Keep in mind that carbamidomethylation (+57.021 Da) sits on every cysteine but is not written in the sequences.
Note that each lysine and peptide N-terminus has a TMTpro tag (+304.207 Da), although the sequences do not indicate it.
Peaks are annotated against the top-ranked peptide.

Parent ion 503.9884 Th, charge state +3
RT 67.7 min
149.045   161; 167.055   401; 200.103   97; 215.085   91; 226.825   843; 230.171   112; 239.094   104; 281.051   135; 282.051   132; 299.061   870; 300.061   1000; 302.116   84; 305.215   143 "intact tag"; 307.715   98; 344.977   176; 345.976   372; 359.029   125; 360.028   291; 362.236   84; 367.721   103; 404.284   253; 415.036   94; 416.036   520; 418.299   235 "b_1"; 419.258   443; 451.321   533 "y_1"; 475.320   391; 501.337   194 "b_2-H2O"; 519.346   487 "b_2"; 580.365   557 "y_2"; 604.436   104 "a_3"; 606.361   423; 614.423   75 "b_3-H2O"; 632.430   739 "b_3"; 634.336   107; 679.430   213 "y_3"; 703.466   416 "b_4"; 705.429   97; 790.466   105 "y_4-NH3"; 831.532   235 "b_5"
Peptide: LTLAQVEK [near certain]
Modified residues: only the fixed ones | Elemental formula: C56[13C]14H122N12[15N]4O19 | Error: +0.7 ppm | Intensity explained: 35%

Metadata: Proteins were cut into peptides with trypsin. MS/MS acquired on Orbitrap Fusion Lumos.